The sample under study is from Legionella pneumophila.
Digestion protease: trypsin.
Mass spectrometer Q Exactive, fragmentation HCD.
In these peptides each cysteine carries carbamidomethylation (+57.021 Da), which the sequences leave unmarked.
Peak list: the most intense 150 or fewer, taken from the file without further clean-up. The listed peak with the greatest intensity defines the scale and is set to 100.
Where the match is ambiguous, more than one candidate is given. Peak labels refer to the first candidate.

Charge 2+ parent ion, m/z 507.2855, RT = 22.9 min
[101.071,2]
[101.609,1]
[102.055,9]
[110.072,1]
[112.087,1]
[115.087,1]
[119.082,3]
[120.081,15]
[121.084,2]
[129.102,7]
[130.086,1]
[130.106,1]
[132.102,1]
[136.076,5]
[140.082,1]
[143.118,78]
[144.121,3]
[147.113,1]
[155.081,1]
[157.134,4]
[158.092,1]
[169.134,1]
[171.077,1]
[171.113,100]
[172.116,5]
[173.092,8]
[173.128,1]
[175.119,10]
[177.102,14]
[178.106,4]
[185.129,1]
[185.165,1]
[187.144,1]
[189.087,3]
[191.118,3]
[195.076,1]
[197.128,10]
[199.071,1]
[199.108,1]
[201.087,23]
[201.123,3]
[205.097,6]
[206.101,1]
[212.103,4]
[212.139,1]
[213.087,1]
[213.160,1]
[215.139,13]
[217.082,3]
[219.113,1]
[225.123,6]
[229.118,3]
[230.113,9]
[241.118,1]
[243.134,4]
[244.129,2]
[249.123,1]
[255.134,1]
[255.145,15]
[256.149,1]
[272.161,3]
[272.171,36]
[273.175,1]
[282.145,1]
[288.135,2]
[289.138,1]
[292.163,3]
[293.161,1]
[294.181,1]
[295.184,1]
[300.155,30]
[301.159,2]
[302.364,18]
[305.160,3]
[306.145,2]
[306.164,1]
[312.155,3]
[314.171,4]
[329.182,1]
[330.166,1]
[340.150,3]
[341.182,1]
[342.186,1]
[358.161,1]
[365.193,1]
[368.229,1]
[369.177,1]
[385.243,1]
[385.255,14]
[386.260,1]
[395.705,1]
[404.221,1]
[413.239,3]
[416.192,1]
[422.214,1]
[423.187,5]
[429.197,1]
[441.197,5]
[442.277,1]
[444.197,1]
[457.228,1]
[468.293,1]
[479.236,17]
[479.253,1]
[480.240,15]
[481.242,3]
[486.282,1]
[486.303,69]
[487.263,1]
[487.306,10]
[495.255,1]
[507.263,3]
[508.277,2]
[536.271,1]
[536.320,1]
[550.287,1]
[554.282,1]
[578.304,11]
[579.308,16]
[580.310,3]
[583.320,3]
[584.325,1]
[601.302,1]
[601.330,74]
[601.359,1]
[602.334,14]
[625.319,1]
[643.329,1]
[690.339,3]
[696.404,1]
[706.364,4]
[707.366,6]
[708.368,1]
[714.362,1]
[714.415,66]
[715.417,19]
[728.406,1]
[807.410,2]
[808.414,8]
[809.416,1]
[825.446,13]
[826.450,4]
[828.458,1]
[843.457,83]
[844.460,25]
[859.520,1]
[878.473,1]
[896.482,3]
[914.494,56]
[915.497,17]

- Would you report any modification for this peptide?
  None.

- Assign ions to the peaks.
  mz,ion
175.12,y1 +R
272.17,y2 +P
385.26,y3 +L
486.30,y4 +T
601.33,y5 +D
714.42,y6 +L
843.46,y7 +E
914.49,y8 +A
171.11,b2 +VA
300.16,b3 +E
413.24,b4 +L
158.09,y1-NH3
255.15,y2-NH3
368.23,y3-NH3
468.29,y4-H2O
583.32,y5-H2O
292.16,y5-H2O++
696.40,y6-H2O
825.45,y7-H2O
896.48,y8-H2O
282.15,b3-H2O
143.12,a2
272.16,a3
385.24,a4
173.09,int. AE-CO
187.14,int. TL-CO
189.09,int. DT-CO
197.13,int. TL-H2O
199.07,int. DT-H2O
201.09,int. AE
201.12,int. LD-CO
215.14,int. TL
217.08,int. DT
225.12,int. EL-H2O
229.12,int. LD
243.13,int. EL
312.16,int. LDT-H2O
314.17,int. AEL
330.17,int. LDT
340.15,int. ELD-H2O
358.16,int. ELD
429.20,int. AELD
102.06,immonium E
112.09,immonium R-NH3
144.12,a2 isotope
172.12,b2 isotope
256.15,y2-NH3 isotope
273.18,y2 isotope
301.16,b3 isotope
386.26,y3 isotope
487.31,y4 isotope
584.33,y5-H2O isotope
602.33,y5 isotope
715.42,y6 isotope
826.45,y7-H2O isotope
844.46,y7 isotope
915.50,y8 isotope

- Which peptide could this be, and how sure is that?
  VAELDTLPR
Conf.: very high

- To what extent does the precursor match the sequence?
  The expected m/z is 507.2849, making the error +1.1 ppm.

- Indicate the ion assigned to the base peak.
  Peak m/z 171.113 -> b2: the first 2 residues (VA), charge 1+.

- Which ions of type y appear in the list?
  y1, y2, y3, y4, y5, y6, y7 and y8.